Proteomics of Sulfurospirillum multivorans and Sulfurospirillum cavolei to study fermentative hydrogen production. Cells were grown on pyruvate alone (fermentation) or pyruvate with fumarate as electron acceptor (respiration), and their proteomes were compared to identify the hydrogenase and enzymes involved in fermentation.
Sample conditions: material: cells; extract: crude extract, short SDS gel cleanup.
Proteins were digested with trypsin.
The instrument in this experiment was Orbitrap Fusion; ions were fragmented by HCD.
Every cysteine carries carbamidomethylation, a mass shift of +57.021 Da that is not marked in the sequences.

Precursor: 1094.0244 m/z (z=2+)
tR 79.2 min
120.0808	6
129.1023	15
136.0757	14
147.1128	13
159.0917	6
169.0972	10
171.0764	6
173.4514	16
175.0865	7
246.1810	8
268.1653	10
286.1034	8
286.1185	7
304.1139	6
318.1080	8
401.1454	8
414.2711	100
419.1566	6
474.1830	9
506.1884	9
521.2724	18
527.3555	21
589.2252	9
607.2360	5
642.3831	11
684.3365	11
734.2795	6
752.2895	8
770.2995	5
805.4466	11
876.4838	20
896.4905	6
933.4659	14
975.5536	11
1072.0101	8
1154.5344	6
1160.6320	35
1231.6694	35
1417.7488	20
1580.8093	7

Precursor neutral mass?
2186.034 Da, i.e. (m/z − 1.00728) × 2.

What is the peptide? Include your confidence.
STDW[+15.9949]TYWAGQVAYDIPAVK
Estimated confidence: strong

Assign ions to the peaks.
129.1023: y1-H2O, 136.0757: Y immonium, 147.1128: y1, 159.0917: W immonium, 169.0972: int. PA, 171.0764: b2-H2O, 246.1810: y2, 268.1653: int. PAV, 286.1034: b3-H2O, 304.1139: b3, 318.1080: int. DW[+15.9949], 401.1454: int. TDW[+15.9949]-H2O, 414.2711: y4, 419.1566: int. TDW[+15.9949], 506.1884: b4, 527.3555: y5, 589.2252: b5-H2O, 607.2360: b5, 642.3831: y6, 752.2895: b6-H2O, 770.2995: b6, 805.4466: y7, 876.4838: y8, 933.4659: y16-H2O^2+, 975.5536: y9, 1160.6320: y11, 1231.6694: y12, 1417.7488: y13, 1580.8093: y14

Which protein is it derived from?
Outer membrane porin (SMUL_0627, A0AA86ALN7, Sulfurospirillum multivorans), residues 390 to 408.